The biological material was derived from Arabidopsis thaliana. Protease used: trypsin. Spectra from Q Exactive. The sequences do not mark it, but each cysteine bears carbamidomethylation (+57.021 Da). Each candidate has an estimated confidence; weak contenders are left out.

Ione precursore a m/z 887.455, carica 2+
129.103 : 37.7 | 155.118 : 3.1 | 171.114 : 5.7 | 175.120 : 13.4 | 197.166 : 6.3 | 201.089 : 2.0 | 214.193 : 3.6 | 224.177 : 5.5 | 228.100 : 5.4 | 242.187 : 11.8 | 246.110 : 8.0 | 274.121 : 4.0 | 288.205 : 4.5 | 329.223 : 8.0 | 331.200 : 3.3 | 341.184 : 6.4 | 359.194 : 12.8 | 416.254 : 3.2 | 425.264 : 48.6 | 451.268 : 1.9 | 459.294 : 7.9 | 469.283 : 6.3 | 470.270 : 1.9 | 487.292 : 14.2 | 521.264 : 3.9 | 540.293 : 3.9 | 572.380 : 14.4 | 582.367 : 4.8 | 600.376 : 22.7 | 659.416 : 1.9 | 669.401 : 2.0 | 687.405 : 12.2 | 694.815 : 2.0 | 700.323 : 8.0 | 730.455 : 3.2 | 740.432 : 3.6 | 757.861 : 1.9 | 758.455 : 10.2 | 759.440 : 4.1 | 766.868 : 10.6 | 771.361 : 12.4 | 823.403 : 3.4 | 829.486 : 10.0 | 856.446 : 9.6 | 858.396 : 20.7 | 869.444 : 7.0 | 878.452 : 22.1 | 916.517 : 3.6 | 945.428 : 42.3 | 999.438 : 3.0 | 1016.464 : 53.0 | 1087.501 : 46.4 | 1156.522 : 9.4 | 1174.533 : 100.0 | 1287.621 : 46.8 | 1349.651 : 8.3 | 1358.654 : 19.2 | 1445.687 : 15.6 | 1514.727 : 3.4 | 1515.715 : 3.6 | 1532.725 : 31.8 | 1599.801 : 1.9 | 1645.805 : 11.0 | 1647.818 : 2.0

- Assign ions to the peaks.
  [(175.12, "y1"), (214.19, "a2"), (224.18, "b2-H2O"), (228.10, "internal SSA-H2O"), (242.19, "b2"), (246.11, "internal SSA"), (288.21, "y2"), (329.22, "b3"), (359.19, "internal LSSA"), (416.25, "b4"), (425.26, "y3"), (459.29, "a5"), (469.28, "b5-H2O"), (470.27, "b5-NH3"), (487.29, "b5"), (540.29, "y4"), (572.38, "a6"), (582.37, "b6-H2O"), (600.38, "b6"), (659.42, "a7"), (669.40, "b7-H2O"), (687.41, "b7"), (700.32, "y5"), (730.46, "a8"), (740.43, "b8-H2O"), (757.86, "y15-H2O^2"), (758.46, "b8"), (766.87, "y15^2"), (771.36, "y6"), (823.40, "y16^2"), (829.49, "b9"), (858.40, "y7"), (878.45, "precursor-H2O^2"), (916.52, "b10"), (945.43, "y8"), (999.44, "y9-NH3"), (1016.46, "y9"), (1087.50, "y10"), (1156.52, "y11-H2O"), (1174.53, "y11"), (1287.62, "y12"), (1349.65, "b14"), (1358.65, "y13"), (1445.69, "y14"), (1514.73, "y15-H2O"), (1515.72, "y15-NH3"), (1532.73, "y15"), (1599.80, "b16"), (1645.81, "y16")]

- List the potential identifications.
  KLSSALSAASSACDHIR
Confidence in the match: near certain

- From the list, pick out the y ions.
  y1, y2, y3, y4, y5, y6, y7, y8, y9, y10, y11, y12, y13, y14, y15 and y16.